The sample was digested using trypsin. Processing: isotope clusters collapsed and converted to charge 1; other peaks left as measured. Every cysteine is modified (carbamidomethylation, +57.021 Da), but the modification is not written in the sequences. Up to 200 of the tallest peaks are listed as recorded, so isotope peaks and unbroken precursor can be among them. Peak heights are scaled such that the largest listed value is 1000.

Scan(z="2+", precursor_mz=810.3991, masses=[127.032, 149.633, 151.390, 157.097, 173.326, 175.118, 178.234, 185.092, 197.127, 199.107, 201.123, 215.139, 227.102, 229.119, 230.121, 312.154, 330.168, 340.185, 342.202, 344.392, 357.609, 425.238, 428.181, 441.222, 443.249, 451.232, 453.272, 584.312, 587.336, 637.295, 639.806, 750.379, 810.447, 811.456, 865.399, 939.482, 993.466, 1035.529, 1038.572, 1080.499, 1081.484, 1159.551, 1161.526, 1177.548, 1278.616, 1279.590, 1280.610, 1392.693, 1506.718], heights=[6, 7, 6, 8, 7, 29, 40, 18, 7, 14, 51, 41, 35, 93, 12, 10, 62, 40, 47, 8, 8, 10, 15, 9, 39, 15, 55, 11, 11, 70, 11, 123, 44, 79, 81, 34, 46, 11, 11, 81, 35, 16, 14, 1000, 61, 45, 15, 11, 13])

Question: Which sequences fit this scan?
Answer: IDITPSQDLGEFER - 99%

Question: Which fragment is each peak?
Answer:
m/z 1177.55: y10
m/z 750.38: y6
m/z 229.12: b2
m/z 1080.50: y9
m/z 865.40: y7
m/z 637.30: y5
m/z 330.17: internal DIT
m/z 201.12: a2
m/z 342.20: b3
m/z 993.47: y8
m/z 215.14: internal IT
m/z 443.25: b4
m/z 175.12: y1
m/z 185.09: internal PS
m/z 1159.55: y10-H2O
m/z 428.18: internal PSQD
m/z 451.23: y3
m/z 199.11: internal TP
m/z 1506.72: y13
m/z 230.12: b2 isotope
m/z 639.81: y11++
m/z 312.15: internal DIT-H2O
m/z 425.24: b4-H2O
m/z 157.10: internal PS-CO
m/z 197.13: internal IT-H2O

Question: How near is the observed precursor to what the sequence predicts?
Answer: Against the calculated m/z of 810.3992, the error is -0.1 ppm.